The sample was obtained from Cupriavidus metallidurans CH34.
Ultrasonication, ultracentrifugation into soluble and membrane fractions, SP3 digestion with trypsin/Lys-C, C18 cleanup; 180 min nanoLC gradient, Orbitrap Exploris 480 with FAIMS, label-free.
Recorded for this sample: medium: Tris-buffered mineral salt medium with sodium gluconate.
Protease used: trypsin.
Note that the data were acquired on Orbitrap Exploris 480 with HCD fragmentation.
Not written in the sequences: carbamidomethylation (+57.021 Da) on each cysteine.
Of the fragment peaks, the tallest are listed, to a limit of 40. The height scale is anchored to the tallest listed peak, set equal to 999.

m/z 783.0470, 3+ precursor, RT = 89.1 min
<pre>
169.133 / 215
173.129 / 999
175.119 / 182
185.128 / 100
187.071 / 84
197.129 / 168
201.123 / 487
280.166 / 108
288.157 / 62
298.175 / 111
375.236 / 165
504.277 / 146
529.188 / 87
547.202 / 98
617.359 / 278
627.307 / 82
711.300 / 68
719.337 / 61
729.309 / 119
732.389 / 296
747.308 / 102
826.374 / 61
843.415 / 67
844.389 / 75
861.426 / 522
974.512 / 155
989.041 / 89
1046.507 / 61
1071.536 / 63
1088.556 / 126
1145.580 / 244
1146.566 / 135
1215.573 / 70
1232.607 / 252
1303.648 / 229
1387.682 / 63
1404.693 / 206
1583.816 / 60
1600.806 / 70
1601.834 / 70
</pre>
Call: TVSASDGEPVTASGNIEDLESIR
Match confidence: 99%
Runners-up: none found
Modifications: none
Elemental formula: C96H159N27O41
Theoretical neutral mass: 2346.1187 Da
Precursor error: +0.2 ppm
Intensity explained: 84%
Backbone bonds with an ion: 15 of 22
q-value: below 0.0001
From protein: Arginine--tRNA ligase (argS, Q1LS94)
Location: 219-241
Protein's organism: Cupriavidus metallidurans
Precursor neutral mass: 2346.119 Da
Order not shown by the fragments: T1-V2, A4-E8, P9-V10, S21-I22
Identified fragments: 169.133 [int PV-CO]; 173.129 [a2]; 175.119 [y1]; 187.071 [int GE]; 197.129 [int PV]; 201.123 [b2]; 280.166 [int PVT-H2O]; 288.157 [b3]; 298.175 [int PVT]; 375.236 [y3]; 504.277 [y4]; 617.359 [y5]; 729.309 [b8-H2O]; 732.389 [y6]; 747.308 [b8]; 843.415 [y7-H2O]; 861.426 [y7]; 974.512 [y8]; 1071.536 [y9-NH3]; 1088.556 [y9]; 1145.580 [y10]; 1215.573 [y11-NH3]; 1232.607 [y11]; 1303.648 [y12]; 1387.682 [y13-NH3]; 1404.693 [y13]; 1600.806 [y15]